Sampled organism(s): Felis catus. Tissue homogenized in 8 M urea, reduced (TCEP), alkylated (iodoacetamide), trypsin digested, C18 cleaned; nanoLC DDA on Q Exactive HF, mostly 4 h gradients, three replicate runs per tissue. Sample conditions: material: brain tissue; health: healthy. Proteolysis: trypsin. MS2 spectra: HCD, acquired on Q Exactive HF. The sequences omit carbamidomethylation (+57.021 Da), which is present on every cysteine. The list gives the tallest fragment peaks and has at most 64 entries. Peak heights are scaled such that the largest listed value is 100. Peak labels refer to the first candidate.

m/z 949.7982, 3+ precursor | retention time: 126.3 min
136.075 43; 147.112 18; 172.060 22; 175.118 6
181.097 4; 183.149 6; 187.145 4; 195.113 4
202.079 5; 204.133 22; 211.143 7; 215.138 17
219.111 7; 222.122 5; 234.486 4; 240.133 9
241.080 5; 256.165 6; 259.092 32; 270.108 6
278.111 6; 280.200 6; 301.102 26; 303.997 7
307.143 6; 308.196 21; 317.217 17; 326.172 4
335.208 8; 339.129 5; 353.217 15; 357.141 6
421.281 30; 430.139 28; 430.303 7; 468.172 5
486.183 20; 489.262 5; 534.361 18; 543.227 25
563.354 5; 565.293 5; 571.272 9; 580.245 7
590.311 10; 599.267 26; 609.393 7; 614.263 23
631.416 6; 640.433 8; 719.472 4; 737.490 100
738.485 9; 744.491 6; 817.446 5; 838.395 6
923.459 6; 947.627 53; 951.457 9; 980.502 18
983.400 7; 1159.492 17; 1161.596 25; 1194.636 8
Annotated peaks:
147.112,y(1)
489.262,y(4)
590.311,y(5)
817.446,y(7)
980.502,y(8)
1194.636,y(10)
278.111,b(3)
1159.492,b(12)
580.245,b(12)^2
136.075,imm. Y
Best hit: GYGLCHGTAGNAYAFLTLYNLTQDVK
Estimated confidence: 0.90
Elemental formula: C128H191N33O39S | Mass error: +1.1 ppm | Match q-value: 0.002 | Organism: Felis catus | Measured neutral mass: 2846.373 Da | Residues the ladder does not order: G1-G3, L4-A12, Y13-L16, T17-L18, N20-L21, Q23-V25